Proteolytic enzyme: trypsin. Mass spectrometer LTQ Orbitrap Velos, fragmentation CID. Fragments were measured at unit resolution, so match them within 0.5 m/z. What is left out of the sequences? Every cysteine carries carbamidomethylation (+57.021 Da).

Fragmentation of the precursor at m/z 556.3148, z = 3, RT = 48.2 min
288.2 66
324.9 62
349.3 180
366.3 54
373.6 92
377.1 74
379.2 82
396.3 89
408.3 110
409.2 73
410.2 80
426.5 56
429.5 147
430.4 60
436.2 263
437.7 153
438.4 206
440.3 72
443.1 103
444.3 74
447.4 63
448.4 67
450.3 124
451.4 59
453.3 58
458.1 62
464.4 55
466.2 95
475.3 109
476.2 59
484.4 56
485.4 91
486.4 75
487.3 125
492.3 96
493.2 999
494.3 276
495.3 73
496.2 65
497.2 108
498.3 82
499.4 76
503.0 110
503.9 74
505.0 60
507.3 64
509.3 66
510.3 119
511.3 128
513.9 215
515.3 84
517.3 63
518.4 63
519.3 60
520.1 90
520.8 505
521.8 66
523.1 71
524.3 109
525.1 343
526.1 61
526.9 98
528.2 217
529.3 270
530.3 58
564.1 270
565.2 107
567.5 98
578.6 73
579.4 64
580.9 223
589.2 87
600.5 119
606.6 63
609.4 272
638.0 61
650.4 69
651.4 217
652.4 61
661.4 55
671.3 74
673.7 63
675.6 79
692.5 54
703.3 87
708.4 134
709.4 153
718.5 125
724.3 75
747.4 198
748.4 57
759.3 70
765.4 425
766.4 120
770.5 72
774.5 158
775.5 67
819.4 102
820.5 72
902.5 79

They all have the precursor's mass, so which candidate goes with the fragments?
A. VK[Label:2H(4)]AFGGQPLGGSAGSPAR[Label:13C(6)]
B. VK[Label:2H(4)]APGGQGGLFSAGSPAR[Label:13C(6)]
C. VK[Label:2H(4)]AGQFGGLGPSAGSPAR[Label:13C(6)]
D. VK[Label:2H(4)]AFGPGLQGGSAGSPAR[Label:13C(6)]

D, that is, VK[Label:2H(4)]AFGPGLQGGSAGSPAR[Label:13C(6)].

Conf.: confident
Fragment assignments:
| m/z | ion |
|---|---|
| 349.3 | y3 |
| 436.2 | y4 |
| 450.3 | b4 |
| 475.3 | y5-18 |
| 493.2 | y5 |
| 494.3 | y5 isotope |
| 507.3 | b5 |
| 580.9 | y13^2 |
| 609.4 | y14^2 |
| 651.4 | y7 |
| 652.4 | y7 isotope |
| 661.4 | b7 |
| 708.4 | y8 |
| 718.5 | y16^2 |
| 765.4 | y9 |
| 766.4 | y9 isotope |
| 774.5 | b8 |
| 775.5 | b8 isotope |
| 902.5 | b9 |